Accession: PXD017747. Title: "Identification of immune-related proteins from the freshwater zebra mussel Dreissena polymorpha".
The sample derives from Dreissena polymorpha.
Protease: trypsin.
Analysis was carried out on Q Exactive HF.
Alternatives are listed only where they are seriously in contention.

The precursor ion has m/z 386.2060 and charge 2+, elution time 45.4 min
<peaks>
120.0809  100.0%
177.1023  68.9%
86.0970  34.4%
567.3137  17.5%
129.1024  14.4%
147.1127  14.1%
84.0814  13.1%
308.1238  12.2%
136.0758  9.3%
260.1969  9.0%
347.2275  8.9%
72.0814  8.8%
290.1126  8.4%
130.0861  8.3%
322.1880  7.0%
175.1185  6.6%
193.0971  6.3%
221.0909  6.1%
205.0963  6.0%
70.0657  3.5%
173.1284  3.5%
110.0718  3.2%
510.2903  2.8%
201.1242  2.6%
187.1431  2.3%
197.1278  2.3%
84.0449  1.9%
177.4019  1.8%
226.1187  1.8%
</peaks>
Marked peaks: 147.1127: y1 +K, 260.1969: y2 +L, 347.2275: y3 +S, 510.2903: y4 +Y, 567.3137: y5 +G, 205.0963: b2 +GF, 129.1024: y1-H2O, 130.0861: y1-NH3, 177.1023: a2, 173.1284: int(SL-CO), 193.0971: int(GY-CO), 201.1242: int(SL), 221.0909: int(GY), 290.1126: int(GYS-H2O), 308.1238: int(GYS), 84.0814: K-NH3 immonium, 86.0970: L/I immonium, 120.0809: F immonium, 136.0758: Y immonium
Match: GFGYSLK (99%)
Mods: none; Elemental formula: C37H54N8O10; Theoretical neutral mass: 770.3963 Da; Matched intensity: 90%; Observed mass: 770.397 Da